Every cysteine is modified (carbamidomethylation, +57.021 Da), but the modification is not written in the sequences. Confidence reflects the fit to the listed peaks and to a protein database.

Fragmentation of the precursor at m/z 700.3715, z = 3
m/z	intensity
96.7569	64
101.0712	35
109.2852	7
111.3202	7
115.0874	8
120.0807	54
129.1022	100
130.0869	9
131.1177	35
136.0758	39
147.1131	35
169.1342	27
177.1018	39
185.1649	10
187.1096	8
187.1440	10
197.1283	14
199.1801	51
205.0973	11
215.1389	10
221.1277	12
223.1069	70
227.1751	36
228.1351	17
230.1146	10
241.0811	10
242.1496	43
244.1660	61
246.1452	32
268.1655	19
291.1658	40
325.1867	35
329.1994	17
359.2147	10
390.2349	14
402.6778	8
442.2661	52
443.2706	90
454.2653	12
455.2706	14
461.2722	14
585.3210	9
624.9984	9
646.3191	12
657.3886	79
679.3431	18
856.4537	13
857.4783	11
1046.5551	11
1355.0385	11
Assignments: imm Q 101.0712; imm F 120.0807; y1-18 129.1022; y1-17 130.0869; y1 147.1131; a2 177.1018; y2-17 187.1096; b2 205.0973; b4-17^2+ 223.1069; int PVA 268.1655; y3 291.1658; y7^2+ 329.1994; y4 390.2349; int PVAVS 454.2653; y5 461.2722; b6 646.3191; y7 657.3886; b8 856.4537
Candidate sequences:
1) GFEKPSPIQEESIPVAVSGK (confidence 0.90)
Formula: C94H151N23O31 | Theoretical neutral mass: 2098.0946 Da | Precursor mass error: -0.9 ppm | Matched intensity: 43% | Backbone bonds with an ion: 8 of 19 | Precursor neutral mass: 2098.093 Da | Residues whose order the peaks leave open: G1-F2, E3-S6, P7-I8, Q9-I13, P14-V15, S18-G19

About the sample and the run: The sample material stems from Trichoplax sp. H2. Recorded for this sample: material: whole animals. Proteins were proteolysed with trypsin. Measured on Q Exactive (HCD).